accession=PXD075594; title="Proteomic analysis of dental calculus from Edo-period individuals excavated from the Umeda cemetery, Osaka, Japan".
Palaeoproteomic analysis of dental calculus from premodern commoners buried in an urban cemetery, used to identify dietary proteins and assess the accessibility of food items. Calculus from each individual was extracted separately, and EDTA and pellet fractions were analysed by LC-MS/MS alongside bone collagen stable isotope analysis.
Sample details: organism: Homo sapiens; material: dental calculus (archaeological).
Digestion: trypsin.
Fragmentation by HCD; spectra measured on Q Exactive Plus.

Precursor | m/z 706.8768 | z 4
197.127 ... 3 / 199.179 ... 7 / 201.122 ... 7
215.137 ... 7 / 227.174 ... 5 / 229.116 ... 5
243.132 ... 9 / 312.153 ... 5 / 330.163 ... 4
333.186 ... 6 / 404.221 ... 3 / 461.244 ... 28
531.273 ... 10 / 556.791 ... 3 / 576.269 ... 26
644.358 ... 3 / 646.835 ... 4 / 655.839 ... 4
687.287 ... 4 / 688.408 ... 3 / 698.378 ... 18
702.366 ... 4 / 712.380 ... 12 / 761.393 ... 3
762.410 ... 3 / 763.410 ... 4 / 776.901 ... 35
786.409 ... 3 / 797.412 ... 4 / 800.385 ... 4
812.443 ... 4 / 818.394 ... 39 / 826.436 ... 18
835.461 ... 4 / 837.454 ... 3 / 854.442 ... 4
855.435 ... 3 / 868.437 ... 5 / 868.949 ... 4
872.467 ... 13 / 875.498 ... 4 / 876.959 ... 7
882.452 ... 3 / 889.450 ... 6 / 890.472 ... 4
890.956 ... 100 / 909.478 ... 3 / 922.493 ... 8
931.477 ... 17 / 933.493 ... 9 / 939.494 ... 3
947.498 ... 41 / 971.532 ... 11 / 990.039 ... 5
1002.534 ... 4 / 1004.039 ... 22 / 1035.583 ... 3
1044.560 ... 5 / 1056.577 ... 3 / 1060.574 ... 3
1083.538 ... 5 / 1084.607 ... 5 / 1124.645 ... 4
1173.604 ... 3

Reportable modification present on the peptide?
None to report.

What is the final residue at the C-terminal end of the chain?
Arginine, symbol R.

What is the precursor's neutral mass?
Using (m/z − 1.00728) × 4, the mass is 2823.478 Da.

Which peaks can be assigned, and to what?
y3 +SAR = 333.19, y4 +A = 404.22, y5 +G = 461.24, y6 +D = 576.27, y8 +LE = 818.39, y9 +L = 931.48, y10 +I = 1044.56, y11 +E = 1173.60, b6 = 698.38, b10²⁺ = 556.79, b12²⁺ +PT = 655.84, b13²⁺ +L = 712.38, b14²⁺ +E = 776.90, b15²⁺ +V = 826.44, b16²⁺ +E = 890.96, b17²⁺ +I = 947.50, b18²⁺ +L = 1004.04, b19²⁺ +L = 1060.57, y8-H2O = 800.39, b12-H2O²⁺ = 646.84, p-H2O⁴⁺ = 702.37, internal TL-H2O = 197.13, internal IL-CO = 199.18, internal LD-CO = 201.12, internal TL = 215.14, internal IL = 227.17, internal LD = 229.12, internal EI = 243.13

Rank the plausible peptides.
AREILDSRGNPTLEVEILLEDGASAR [0.99]